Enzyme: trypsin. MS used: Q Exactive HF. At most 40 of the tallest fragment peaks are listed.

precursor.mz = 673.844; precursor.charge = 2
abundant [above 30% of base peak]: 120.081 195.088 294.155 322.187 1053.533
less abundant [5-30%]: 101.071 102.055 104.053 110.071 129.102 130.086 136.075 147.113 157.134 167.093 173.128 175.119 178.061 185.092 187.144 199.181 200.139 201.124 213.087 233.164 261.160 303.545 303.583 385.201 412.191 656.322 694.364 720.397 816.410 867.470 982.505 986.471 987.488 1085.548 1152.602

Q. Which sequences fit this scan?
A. GHVADFLVADFR (high, 99%)

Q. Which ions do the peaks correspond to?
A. 110.071 Imm-H, 120.081 Imm-F, 167.093 a2, 175.119 y1, 195.088 b2, 233.164 int. FL-28, 261.160 int. FL, 294.155 b3, 322.187 y2, 720.397 y6, 867.470 y7, 982.505 y8, 1053.533 y9, 1152.602 y10

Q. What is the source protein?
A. Ketohexokinase (KHK, A0AAF6DLZ8), residues 46 to 57.

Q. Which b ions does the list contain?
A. b2 and b3.